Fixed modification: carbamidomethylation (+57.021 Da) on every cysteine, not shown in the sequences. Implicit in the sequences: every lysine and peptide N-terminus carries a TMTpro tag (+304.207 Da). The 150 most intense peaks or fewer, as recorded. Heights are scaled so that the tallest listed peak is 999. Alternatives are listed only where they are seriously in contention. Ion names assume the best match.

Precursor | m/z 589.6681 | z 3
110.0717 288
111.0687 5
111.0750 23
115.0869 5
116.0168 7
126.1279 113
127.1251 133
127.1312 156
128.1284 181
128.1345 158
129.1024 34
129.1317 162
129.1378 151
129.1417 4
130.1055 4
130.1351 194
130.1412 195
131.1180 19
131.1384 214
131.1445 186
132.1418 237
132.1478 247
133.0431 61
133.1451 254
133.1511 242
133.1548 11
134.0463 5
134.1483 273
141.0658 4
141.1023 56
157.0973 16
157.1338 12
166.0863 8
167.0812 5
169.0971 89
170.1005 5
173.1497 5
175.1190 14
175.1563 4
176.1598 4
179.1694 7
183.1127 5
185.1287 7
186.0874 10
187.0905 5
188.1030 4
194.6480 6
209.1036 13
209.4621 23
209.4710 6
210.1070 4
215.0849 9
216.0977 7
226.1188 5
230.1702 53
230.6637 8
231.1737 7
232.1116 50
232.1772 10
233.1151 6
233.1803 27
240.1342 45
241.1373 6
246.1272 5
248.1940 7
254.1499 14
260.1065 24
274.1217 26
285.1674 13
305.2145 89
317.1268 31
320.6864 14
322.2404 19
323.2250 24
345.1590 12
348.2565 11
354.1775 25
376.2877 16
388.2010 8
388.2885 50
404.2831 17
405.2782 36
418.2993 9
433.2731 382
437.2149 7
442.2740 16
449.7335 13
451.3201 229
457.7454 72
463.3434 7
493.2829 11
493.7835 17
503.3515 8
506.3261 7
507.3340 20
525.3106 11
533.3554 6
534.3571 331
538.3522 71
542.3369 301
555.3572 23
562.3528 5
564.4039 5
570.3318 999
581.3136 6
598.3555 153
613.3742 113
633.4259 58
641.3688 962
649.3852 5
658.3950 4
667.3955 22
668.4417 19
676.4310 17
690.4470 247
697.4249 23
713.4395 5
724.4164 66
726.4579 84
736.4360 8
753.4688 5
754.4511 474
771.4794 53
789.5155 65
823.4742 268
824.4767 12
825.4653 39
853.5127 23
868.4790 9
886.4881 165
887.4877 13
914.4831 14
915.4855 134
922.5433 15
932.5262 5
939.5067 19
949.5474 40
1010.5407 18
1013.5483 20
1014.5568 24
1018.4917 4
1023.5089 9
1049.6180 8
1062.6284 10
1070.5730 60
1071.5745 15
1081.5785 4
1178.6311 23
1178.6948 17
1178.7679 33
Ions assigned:
ion	m/z
b2	570.33
b3	641.37
b4	754.45
b1	433.27
y2-CH4SO	534.36
a2	542.34
H immonium	110.07
tag reporter	134.15
tag reporter	133.15
tag reporter	132.15
y4-CH4SO	690.45
tag reporter	133.15
tag reporter	132.14
y1	451.32
tag reporter	131.14
tag reporter	130.14
tag reporter	130.14
tag reporter	131.14
tag reporter	128.13
a5	886.49
tag reporter	129.13
tag reporter	128.13
tag reporter	127.13
y2	598.36
tag reporter	129.14
tag reporter	127.13
a3	613.37
tag reporter	126.13
whole tag	305.21
a4	726.46
b5^2	457.75
y5-CH4SO	789.52
C(cam) immonium	133.04
b7	1070.57
y3-CH4SO	633.43
int CV-CO	232.11
y6-CH4SO	949.55
a1	405.28
int VG-CO	129.10
int CVG	317.13
int LC	274.12
int CV	260.11
b6+i	1014.56
H immonium+i	111.08
y5	853.51
y3	697.42
b6	1013.55
int VG	157.10
b7+i	1071.57
b5	914.48
int HA	209.10
a5+i	887.49
int ALC	345.16
int AL-CO	157.13
tag reporter	133.15
y7-CH4SO	1062.63
b4-H2O	736.44
int AL	185.13
int CV-CO+i	233.12
int LC-CO	246.13
tag reporter	129.14
int HA+i	210.11
Likeliest peptide: QHALCVGVM(+15.99)K (0.99)
PTMs: oxidation on M9
Elemental formula: C64[13C]14H133N17[15N]4O20S2
Calculated monoisotopic mass: 1765.9828 Da
Share of listed intensity explained: 83%
Cleavages seen: 9 of 9
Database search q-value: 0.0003
Organism: Python bivittatus
Measured neutral mass: 1765.982 Da
Order not shown by the fragments: none

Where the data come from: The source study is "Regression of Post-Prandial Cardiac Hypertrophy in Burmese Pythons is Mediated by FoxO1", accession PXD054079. The origin of the sample is Python bivittatus. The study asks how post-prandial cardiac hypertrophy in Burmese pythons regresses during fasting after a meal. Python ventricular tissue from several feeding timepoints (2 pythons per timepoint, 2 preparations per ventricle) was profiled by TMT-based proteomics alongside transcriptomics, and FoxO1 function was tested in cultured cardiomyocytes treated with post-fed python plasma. Conditions of this sample: material: heart ventricle tissue; mixed: pooled feeding timepoints (TMT multiplex). Digestion: trypsin. Note that the instrument was Q Exactive HF-X. Peaks come from MaxQuant's processed lists, in which most multiply charged fragments are given as 1+.